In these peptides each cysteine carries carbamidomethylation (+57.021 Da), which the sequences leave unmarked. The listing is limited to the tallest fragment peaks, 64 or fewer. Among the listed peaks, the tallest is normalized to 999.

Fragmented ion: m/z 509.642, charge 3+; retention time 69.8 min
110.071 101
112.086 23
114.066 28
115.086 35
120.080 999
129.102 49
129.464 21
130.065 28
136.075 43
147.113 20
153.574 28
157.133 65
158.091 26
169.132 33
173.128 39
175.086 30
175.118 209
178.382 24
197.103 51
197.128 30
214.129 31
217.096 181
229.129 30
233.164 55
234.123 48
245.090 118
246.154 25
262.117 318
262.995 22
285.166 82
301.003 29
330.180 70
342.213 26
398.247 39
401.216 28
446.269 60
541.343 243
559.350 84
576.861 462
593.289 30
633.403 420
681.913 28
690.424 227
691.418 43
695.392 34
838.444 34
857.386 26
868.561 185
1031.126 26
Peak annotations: 112.086 (imm(R-NH3)); 120.080 (imm(F)); 158.091 (y1-NH3); 169.132 (PV-CO internal); 175.118 (y1); 197.128 (PV internal); 214.129 (GR internal); 229.129 (y2-NH3); 234.123 (a2); 245.090 (b2-NH3); 246.154 (y2); 262.117 (b2); 285.166 (AGR internal); 330.180 (b6^2); 342.213 (y3-NH3); 398.247 (IAGR internal); 446.269 (y4); 541.343 (y10^2); 559.350 (y5); 576.861 (y11^2); 633.403 (y12^2); 681.913 (y13-NH3^2); 690.424 (y13^2); 838.444 (b8-NH3); 868.561 (y8)
Top candidate: FNIAGRPVILSLAR (confidence 0.99)
Matched intensity: 79% | Backbone bonds with an ion: 9 of 13 | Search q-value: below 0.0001 | Source protein: Glycosyl transferase family 1 domain-containing protein (NITMOv2_3507, A0A0K2GGE1) | Protein positions: 162-175 | Protein's organism: Nitrospira moscoviensis | Neutral mass: 1525.904 Da | Order not fixed by the main ion series: G5-R6, P7-I9, S11-L12

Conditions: Sample species: Nitrospira moscoviensis. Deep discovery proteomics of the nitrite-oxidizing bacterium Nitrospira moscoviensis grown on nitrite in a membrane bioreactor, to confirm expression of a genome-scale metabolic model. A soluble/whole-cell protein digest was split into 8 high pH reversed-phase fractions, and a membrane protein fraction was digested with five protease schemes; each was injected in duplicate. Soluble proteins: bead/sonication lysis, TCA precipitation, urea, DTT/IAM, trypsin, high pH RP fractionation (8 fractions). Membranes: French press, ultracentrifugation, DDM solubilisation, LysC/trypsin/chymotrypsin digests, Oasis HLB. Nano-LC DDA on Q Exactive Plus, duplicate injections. Sample details: run type: fraction series; strain: M-1; genome: NZ_CP011801.1; material: cells; medium: NOB mineral salts medium with nitrite; setting: membrane bioreactor, steady state; extract: soluble protein fraction, high pH reversed-phase fractionated; fraction: high pH fraction 8. Proteolytic enzyme: trypsin.